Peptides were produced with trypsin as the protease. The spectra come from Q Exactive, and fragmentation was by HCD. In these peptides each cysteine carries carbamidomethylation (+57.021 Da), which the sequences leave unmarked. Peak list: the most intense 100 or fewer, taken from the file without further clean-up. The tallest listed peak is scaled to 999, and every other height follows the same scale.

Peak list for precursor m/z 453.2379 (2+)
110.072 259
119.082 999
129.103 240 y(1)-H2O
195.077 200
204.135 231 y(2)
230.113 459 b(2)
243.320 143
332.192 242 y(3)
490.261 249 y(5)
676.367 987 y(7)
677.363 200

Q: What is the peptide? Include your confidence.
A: TQSVSAQGK
Confidence: 0.99